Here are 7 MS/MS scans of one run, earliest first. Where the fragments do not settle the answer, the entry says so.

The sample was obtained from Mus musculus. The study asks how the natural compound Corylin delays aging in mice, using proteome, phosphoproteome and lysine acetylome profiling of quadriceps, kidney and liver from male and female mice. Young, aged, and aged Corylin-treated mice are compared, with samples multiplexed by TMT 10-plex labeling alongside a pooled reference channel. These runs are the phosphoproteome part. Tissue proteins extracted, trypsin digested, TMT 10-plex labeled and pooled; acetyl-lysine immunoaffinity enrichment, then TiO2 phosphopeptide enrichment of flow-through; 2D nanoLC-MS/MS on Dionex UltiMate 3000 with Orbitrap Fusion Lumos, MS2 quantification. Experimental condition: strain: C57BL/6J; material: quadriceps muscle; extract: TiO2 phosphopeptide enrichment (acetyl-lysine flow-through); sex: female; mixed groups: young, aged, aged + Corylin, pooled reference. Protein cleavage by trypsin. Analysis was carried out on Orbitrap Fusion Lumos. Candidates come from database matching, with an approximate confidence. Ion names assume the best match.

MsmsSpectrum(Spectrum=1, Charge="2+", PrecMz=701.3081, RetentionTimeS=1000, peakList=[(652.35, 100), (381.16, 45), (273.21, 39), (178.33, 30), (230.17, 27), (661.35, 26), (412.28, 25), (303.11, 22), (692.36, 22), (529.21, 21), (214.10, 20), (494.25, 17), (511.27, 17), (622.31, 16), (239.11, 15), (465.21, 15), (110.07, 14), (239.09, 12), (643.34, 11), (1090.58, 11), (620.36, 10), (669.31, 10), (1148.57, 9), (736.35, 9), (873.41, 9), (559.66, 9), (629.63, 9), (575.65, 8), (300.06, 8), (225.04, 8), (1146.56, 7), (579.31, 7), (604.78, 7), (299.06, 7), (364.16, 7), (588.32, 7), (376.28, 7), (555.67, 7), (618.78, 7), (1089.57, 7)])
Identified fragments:
mz,ion
303.11,y2 +HM[Oxidation]
529.21,y4 +PE
381.16,b1 +[TMT6plex]-C[Trioxidation]
494.25,b2 +L
622.31,b3 +Q
736.35,b4 +N
873.41,b5 +H
618.78,b8^2+ +PEH
239.11,y2-CH4SO
465.21,y4-CH4SO
669.31,precursor-CH4SO^2+
364.16,HPE internal
110.07,immonium H
230.17,cleaved tag
Ranking:
* [TMT6plex]-C[Trioxidation]LQNHPEHM[Oxidation] | 85%

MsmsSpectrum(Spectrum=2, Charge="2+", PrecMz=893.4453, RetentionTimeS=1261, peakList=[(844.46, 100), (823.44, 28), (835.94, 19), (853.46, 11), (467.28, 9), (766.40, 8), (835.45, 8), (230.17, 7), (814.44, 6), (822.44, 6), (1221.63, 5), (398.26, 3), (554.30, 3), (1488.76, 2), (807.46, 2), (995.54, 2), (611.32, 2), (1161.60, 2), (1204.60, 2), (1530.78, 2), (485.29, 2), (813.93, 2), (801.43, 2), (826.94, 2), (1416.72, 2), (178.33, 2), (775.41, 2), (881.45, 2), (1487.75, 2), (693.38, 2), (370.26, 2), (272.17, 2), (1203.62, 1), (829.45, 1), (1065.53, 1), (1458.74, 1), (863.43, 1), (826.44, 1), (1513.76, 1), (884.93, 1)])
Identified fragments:
mz,ion
272.17,y2 +PR
554.30,y5 +PGQ
807.46,y7 +PR
995.54,y9 +ST
1221.63,y11 +PE
611.32,y11^2+
398.26,b2 +[TMT6plex]-PA
1203.62,y11-H2O
1204.60,y11-NH3
467.28,b3-H3PO4
693.38,b5-H3PO4
881.45,b7-H3PO4
370.26,a2
844.46,precursor-H3PO4^2+
884.93,precursor-NH3^2+
230.17,cleaved tag
Ranking:
* [TMT6plex]-PAS[Phospho]PESTPRPGQPR | 90%

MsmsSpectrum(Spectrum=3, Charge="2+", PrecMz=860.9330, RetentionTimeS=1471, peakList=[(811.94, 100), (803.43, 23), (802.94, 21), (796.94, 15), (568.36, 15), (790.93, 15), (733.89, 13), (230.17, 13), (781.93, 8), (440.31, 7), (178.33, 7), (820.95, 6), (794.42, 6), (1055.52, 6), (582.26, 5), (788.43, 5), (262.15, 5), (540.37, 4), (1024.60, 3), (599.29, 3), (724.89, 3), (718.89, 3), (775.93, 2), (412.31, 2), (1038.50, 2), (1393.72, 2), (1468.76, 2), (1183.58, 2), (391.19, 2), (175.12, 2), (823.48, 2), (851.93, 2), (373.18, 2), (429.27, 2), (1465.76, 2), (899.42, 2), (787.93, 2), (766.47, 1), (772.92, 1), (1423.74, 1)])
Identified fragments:
mz,ion
175.12,y1 +R
262.15,y2 +S
391.19,y3 +E
440.31,b2 +[TMT6plex]-PL
568.36,b3 +Q
766.47,b5 +PT
823.48,b6 +G
373.18,y3-H2O
1055.52,y10-H3PO4
1183.58,y11-H3PO4
724.89,b12-H3PO4^2+
412.31,a2
540.37,a3
811.94,precursor-H3PO4^2+
851.93,precursor-H2O^2+
230.17,cleaved tag
Ranking:
* [TMT6plex]-PLQPTGPS[Phospho]SRESR | 55%
* [TMT6plex]-PLQPTGPSS[Phospho]RESR | 40%

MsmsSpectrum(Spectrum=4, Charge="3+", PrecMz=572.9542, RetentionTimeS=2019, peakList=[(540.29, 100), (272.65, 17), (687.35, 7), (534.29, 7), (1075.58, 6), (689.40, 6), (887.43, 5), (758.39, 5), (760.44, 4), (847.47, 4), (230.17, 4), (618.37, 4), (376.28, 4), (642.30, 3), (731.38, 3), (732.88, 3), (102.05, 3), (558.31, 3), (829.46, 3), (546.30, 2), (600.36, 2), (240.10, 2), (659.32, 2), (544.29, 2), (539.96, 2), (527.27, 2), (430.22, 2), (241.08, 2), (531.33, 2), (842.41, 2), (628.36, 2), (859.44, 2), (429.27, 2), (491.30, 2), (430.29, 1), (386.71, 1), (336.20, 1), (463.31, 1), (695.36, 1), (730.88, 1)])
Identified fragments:
mz,ion
430.29,b2 +[TMT6plex]-SL
531.33,b3 +T
618.37,b4 +S
689.40,b5 +A
760.44,b6 +A
847.47,b7 +S
1075.58,b9 +ID
544.29,y5-H3PO4
272.65,y5-H3PO4^2+
659.32,y6-H3PO4
386.71,y7-H3PO4^2+
859.44,y8-H3PO4
430.22,y8-H3PO4^2+
600.36,b4-H2O
829.46,b7-H2O
540.29,precursor-H3PO4^3+
230.17,cleaved tag
Ranking:
* [TMT6plex]-SLTSAASIDGSRS[Phospho]R | 50%
* [TMT6plex]-SLTSAASIDGS[Phospho]RSR | 50%

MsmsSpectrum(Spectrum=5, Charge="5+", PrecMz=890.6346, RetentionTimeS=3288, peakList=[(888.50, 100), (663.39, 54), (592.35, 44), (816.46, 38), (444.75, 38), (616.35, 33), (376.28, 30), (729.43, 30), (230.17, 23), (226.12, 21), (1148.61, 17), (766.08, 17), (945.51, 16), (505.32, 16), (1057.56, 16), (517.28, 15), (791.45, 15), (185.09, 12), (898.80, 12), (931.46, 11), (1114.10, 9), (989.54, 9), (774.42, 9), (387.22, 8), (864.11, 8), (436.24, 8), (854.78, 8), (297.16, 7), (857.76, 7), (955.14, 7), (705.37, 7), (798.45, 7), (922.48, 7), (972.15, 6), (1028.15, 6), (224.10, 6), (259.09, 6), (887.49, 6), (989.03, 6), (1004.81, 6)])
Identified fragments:
mz,ion
376.28,y1 +K[TMT6plex]
505.32,y2 +E
592.35,y3 +S
663.39,y4 +A
791.45,y5 +Q
888.50,y6 +P
444.75,y6^2+
989.54,y7 +T
517.28,b3 +[TMT6plex]-EAS
616.35,b4 +V
729.43,b5 +L
816.46,b6 +S
945.51,b15^2+
989.03,b16^2+ +S
1057.56,b17^2+ +H
705.37,b17^3+
1114.10,b18^2+ +I
864.11,b21^3+ +S[Phospho]PV
931.46,b23^3+ +SD
955.14,b24^3+ +A
1004.81,b25^3+ +C[Methylthio]
774.42,y5-NH3
387.22,y5-H2O^2+
436.24,y6-NH3^2+
798.45,b6-H2O
1148.61,b19-H3PO4^2+
185.09,SP internal
226.12,PQ internal
297.16,PQA internal
230.17,cleaved tag
Ranking:
* [TMT6plex]-EASVLSPTATSSGK[TMT6plex]DSHIS[Phospho]PVSDAC[Methylthio]STGTTTPQASEK[TMT6plex] with an M+1 precursor | 75%
* [TMT6plex]-EASVLSPTATSSGK[TMT6plex]DSHISPVS[Phospho]DAC[Methylthio]STGTTTPQASEK[TMT6plex] with an M+1 precursor | 5%
* [TMT6plex]-EASVLSPTATSSGK[TMT6plex]DSHISPVSDAC[Methylthio]S[Phospho]TGTTTPQASEK[TMT6plex] with an M+1 precursor | 5%

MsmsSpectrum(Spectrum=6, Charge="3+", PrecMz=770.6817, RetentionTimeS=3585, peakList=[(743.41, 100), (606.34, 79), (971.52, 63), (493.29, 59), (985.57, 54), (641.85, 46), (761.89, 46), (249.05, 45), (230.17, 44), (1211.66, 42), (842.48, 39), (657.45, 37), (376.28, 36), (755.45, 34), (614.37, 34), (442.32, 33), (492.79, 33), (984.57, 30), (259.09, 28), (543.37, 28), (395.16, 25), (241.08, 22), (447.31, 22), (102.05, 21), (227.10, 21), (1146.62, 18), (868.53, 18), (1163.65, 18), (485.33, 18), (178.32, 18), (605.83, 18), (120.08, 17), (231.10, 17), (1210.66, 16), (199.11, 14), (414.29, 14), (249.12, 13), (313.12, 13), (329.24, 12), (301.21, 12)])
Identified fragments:
mz,ion
313.12,y2 +M[Oxidation]F
301.21,b1 +[TMT6plex]-A
414.29,b2 +L
485.33,b3 +A
614.37,b4 +E
743.41,b5 +E
842.48,b6 +V
971.52,b7 +E
249.12,y2-CH4SO
102.05,immonium E
120.08,immonium F
230.17,cleaved tag
Ranking:
* [TMT6plex]-ALAEEVEVQDGPNDDGEM[Oxidation]F | 90%

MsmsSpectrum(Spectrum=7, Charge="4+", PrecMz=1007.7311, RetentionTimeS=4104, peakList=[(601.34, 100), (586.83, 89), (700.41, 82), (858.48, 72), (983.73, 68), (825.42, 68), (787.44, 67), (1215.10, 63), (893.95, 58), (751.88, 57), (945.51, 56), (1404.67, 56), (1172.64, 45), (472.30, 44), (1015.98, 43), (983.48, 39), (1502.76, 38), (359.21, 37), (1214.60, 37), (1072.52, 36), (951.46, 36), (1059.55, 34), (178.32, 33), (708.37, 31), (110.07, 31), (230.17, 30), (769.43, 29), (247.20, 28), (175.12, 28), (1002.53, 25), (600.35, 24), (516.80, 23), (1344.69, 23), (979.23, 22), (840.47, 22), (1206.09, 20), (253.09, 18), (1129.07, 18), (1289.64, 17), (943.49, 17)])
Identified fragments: none made
Ranking: no confident match